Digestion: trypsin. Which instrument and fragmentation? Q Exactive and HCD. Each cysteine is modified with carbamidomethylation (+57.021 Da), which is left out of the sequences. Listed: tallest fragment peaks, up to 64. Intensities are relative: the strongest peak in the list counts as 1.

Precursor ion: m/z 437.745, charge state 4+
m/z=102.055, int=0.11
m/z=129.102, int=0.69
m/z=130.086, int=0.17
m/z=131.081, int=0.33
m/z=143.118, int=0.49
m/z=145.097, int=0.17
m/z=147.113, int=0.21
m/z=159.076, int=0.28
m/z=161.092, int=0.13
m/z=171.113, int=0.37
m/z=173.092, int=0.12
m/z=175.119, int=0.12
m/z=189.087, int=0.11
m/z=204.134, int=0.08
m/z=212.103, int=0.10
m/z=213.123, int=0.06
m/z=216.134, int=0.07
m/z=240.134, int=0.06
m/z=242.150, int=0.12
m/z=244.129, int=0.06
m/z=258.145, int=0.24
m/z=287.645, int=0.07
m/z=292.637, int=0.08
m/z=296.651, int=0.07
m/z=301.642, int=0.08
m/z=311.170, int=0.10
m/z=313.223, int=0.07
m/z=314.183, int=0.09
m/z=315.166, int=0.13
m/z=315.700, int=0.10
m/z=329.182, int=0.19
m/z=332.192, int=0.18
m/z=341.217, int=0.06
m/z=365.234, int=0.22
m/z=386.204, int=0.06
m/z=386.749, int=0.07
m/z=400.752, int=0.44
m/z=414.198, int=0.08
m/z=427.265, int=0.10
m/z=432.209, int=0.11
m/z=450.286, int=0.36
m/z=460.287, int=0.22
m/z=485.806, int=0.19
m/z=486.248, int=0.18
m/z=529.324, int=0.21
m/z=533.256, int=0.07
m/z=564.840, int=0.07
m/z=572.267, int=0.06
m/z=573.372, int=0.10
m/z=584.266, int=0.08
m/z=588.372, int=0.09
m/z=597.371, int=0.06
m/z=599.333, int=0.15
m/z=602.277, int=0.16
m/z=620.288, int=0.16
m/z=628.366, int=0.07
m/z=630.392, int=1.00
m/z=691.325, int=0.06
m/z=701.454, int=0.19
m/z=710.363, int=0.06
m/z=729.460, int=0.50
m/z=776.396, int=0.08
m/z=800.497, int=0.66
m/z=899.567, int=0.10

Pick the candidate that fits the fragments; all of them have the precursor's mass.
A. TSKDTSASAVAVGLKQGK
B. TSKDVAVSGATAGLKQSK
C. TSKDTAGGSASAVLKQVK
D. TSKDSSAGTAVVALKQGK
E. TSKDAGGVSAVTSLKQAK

Answer: A

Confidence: confident
Matched peaks:
* 147.113 = y1+
* 204.134 = y2+
* 332.192 = y3+
* 460.287 = y4+
* 573.372 = y5+
* 630.392 = y6+
* 315.700 = y6++
* 729.460 = y7+
* 365.234 = y7++
* 800.497 = y8+
* 400.752 = y8++
* 899.567 = y9+
* 450.286 = y9++
* 485.806 = y10++
* 529.324 = y11++
* 564.840 = y12++
* 189.087 = b2+
* 432.209 = b4+
* 533.256 = b5+
* 620.288 = b6+
* 691.325 = b7+
* 129.102 = y1-H2O+
* 130.086 = y1-NH3+
* 314.183 = y3-H2O+
* 315.166 = y3-NH3+
* 414.198 = b4-H2O+
* 602.277 = b6-H2O+
* 301.642 = b6-H2O++
* 161.092 = a2+
* 131.081 = SA-CO internal
* 143.118 = AV-CO internal
* 159.076 = SA internal
* 171.113 = AV internal
* 216.134 = SK internal
* 240.134 = SAV-H2O internal
* 242.150 = AVA internal
* 244.129 = KD internal
* 258.145 = SAV internal
* 329.182 = ASAV internal
* 341.217 = AVAV internal
* 427.265 = GLKQ internal